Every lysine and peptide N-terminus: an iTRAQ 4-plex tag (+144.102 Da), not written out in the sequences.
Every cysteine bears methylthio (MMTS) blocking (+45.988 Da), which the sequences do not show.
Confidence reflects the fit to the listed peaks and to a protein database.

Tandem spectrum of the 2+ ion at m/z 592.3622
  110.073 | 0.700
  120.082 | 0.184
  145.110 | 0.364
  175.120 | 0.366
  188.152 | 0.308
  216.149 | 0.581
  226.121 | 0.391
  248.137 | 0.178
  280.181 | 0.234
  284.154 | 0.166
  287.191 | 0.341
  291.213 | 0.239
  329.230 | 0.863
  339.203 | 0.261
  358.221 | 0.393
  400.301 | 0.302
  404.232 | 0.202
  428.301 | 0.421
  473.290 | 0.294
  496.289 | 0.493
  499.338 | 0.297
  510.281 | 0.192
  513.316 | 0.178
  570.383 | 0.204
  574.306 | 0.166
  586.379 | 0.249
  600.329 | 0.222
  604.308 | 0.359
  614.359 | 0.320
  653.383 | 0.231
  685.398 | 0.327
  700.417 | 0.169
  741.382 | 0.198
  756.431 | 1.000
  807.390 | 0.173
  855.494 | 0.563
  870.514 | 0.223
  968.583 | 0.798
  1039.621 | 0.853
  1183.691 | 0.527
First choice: ALVAATPQLR (0.99)
Formula: C50[13C]3H94N15[15N]O14; Intensity explained: 55%; Bond coverage: 7 of 9; Stretches of unproven order: P7-L9
Peak annotations: 145.110 is whole tag, 175.120 is y1, 188.152 is a1, 216.149 is b1, 226.121 is PQ internal, 329.230 is b2, 339.203 is PQL internal, 400.301 is a3, 428.301 is b3, 496.289 is y4-NH3, 499.338 is b4, 513.316 is y4, 570.383 is b5, 614.359 is y5, 685.398 is y6, 756.431 is y7, 855.494 is y8, 968.583 is y9

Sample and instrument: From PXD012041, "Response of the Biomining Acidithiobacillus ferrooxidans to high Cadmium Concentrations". Source organism: Acidithiobacillus ferrooxidans ATCC 53993. Cells washed, sonicated; proteins precipitated, reduced (TCEP), alkylated (MMTS), trypsin-digested, iTRAQ 4-plex labelled (114 control, 115 adapted 100 mM CdSO4, 116 75 mM CdSO4 shock), pooled; nanoLC C18 250 min gradient, TripleTOF 5600 IDA. The protein sample was treated with trypsin for digestion. These spectra were measured on TripleTOF 5600.